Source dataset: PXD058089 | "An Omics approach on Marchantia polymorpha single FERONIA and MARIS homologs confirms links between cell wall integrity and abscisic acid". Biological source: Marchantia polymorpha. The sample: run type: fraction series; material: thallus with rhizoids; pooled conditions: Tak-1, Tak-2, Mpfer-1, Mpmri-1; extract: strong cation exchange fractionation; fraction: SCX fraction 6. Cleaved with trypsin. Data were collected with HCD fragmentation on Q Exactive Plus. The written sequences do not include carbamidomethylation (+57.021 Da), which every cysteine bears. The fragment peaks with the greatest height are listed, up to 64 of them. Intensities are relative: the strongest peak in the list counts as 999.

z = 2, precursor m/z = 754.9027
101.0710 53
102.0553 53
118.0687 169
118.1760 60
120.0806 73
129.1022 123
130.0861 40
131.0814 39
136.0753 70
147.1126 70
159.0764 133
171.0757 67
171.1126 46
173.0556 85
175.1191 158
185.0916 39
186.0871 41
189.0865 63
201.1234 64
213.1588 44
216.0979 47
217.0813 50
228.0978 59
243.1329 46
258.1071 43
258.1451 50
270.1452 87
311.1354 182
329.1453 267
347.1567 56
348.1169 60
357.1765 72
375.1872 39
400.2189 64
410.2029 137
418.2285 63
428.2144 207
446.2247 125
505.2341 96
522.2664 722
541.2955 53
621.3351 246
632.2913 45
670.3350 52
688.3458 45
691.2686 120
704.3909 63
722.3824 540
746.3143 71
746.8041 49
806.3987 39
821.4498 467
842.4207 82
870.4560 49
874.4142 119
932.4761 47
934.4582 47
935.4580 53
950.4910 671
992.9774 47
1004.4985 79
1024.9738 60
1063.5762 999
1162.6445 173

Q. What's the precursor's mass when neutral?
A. 1507.791 Da, the result of (m/z minus 1.00728) times 2.

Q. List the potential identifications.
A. ASSTVLEVTVPYSR
Confidence in the match: 0.99

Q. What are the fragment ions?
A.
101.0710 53 unknown
102.0553 53 imm(E)
118.0687 169 unknown
118.1760 60 unknown
120.0806 73 unknown
129.1022 123 unknown
130.0861 40 unknown
131.0814 39 a2
136.0753 70 imm(Y)
147.1126 70 unknown
159.0764 133 b2
171.0757 67 internal-ST-H2O
171.1126 46 unknown
173.0556 85 unknown
175.1191 158 y1
185.0916 39 unknown
186.0871 41 unknown
189.0865 63 internal-ST
201.1234 64 internal-TV
213.1588 44 internal-VL
216.0979 47 unknown
217.0813 50 unknown
228.0978 59 b3-H2O
243.1329 46 internal-LE
258.1071 43 unknown
258.1451 50 unknown
270.1452 87 unknown
311.1354 182 unknown
329.1453 267 b4-H2O
347.1567 56 b4
348.1169 60 unknown
357.1765 72 unknown
375.1872 39 internal-SSTV
400.2189 64 unknown
410.2029 137 unknown
418.2285 63 a5
428.2144 207 b5-H2O
446.2247 125 b5
505.2341 96 unknown
522.2664 722 y4
541.2955 53 b6-H2O
621.3351 246 y5
632.2913 45 unknown
670.3350 52 b7-H2O
688.3458 45 b7
691.2686 120 unknown
704.3909 63 unknown
722.3824 540 y6
746.3143 71 unknown
746.8041 49 unknown
806.3987 39 unknown
821.4498 467 y7
842.4207 82 unknown
870.4560 49 b9-H2O
874.4142 119 unknown
932.4761 47 y8-H2O
934.4582 47 unknown
935.4580 53 unknown
950.4910 671 y8
992.9774 47 unknown
1004.4985 79 unknown
1024.9738 60 unknown
1063.5762 999 y9
1162.6445 173 y10